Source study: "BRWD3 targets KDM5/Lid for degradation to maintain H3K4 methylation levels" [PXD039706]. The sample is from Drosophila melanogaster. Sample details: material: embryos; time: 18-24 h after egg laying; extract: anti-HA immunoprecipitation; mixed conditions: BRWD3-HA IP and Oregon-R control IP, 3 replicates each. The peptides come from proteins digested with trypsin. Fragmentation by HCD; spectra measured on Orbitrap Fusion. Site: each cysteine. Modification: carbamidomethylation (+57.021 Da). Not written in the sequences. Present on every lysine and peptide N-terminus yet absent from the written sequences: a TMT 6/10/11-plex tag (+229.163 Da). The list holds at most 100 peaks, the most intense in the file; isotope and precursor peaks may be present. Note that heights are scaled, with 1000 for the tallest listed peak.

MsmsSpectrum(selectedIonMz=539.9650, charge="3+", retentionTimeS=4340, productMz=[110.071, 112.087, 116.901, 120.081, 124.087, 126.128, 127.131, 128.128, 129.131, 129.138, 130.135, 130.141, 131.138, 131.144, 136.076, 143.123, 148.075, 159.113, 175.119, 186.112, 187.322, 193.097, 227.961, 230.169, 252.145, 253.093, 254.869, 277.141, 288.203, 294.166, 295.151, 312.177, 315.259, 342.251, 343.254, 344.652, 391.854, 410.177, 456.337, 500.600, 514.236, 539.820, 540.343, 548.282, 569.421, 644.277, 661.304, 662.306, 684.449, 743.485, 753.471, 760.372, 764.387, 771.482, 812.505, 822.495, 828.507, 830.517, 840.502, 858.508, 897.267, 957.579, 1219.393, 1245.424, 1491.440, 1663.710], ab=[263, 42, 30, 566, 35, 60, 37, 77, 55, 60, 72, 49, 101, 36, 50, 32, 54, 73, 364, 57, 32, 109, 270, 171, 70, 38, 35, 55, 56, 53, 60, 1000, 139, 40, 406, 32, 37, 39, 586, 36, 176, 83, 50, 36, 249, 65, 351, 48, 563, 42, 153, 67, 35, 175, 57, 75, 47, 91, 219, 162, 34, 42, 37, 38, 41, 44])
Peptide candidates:
1. IILDSSVFSDHR (confidence 0.99)
Formula: C69[13C]4H117N18[15N]O22
Share of listed intensity explained: 80%
Backbone bonds with an ion: 10 of 11
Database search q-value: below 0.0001
Protein match: Clathrin heavy chain (Chc, P29742)
Location: 1012-1023
Residues the ladder does not order: S9-D10
Fragment annotation: imm(H) (110.071); imm(R-NH3) (112.087); imm(F) (120.081); reporter ion (126.128); reporter ion (127.131); reporter ion (128.128); reporter ion (129.131); reporter ion (129.138); reporter ion (130.135); reporter ion (130.141); reporter ion (131.138); reporter ion (131.144); y1 (175.119); tag ion (230.169); int(DH) (253.093); y2-H2O (294.166); y2-NH3 (295.151); y2 (312.177); a1 (315.259); b1 (343.254); y3-NH3 (410.177); b2 (456.337); y4 (514.236); b3 (569.421); y5-NH3 (644.277); y5 (661.304); y5 13C (662.306); b4 (684.449); a5 (743.485); b5-H2O (753.471); y6 (760.372); b5 (771.482); a6 (830.517); b6-H2O (840.502); b6 (858.508); b7 (957.579)